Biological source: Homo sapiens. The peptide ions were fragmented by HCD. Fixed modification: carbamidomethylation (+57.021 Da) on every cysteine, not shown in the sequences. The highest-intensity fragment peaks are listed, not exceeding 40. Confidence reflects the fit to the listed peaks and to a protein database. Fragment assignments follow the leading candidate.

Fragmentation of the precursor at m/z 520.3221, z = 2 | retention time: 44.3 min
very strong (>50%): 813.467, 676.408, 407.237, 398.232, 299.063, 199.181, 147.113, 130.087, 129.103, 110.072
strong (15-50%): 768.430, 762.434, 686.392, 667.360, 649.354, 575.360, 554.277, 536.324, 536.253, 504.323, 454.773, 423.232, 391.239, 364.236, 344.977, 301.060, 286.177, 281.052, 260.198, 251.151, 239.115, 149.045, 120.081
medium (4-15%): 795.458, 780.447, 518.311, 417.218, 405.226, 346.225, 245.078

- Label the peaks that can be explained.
  147.113 y1; 260.198 y2; 391.239 y3; 504.323 y4; 575.360 y5; 676.408 y6; 813.467 y7; 407.237 y7²⁺; 364.236 b3; 536.324 b5; 780.447 b7; 129.103 y1-H2O; 130.087 y1-NH3; 795.458 y7-H2O; 398.232 y7-H2O²⁺; 454.773 y8-H2O²⁺; 346.225 b3-H2O; 518.311 b5-H2O; 762.434 b7-H2O; 199.181 a2; 239.115 HT internal; 251.151 LH internal; 286.177 TAL internal; 417.218 TALM internal; 110.072 Imm-H

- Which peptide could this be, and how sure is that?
  ILHTALMLK (99%)

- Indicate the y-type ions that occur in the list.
  y1, y2, y3, y4, y5, y6 and y7.